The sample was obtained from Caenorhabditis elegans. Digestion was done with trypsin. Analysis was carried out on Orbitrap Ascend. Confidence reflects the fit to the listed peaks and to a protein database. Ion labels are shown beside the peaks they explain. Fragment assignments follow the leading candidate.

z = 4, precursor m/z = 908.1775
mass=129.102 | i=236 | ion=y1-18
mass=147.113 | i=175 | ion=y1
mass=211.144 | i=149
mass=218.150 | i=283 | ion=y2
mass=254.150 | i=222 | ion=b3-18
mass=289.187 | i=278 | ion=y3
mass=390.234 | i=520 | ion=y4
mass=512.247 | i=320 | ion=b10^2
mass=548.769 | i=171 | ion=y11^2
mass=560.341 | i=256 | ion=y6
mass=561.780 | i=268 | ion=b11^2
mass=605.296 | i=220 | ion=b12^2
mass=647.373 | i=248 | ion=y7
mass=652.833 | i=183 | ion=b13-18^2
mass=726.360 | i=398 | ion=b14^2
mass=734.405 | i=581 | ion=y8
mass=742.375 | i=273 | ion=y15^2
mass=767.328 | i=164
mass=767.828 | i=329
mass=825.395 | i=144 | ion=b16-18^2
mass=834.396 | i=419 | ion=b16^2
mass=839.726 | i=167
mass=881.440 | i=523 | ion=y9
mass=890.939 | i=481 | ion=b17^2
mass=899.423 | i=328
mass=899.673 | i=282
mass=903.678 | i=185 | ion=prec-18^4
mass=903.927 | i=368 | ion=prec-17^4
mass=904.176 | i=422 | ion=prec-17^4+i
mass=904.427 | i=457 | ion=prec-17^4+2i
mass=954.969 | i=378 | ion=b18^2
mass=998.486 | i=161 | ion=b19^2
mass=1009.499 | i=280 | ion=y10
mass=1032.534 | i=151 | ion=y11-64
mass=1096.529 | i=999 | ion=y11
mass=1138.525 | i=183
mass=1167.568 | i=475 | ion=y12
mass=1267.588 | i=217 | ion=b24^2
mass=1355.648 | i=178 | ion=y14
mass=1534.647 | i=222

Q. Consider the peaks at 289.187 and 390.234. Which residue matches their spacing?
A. The observed gap, 101.047, agrees with the residue mass of threonine (T), 101.048.

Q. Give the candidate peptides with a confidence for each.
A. GTIANDKGEHVSIESEIQSC[+47.9847]KSTASQM[+15.9949]SSGITAAK - 90%

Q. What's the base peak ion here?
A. m/z 1096.529 is assigned as y11, that is, the last 11 residues (SQMSSGITAAK), charge 1+.

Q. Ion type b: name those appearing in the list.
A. b10, b11, b12, b14, b16, b17, b18, b19 and b24.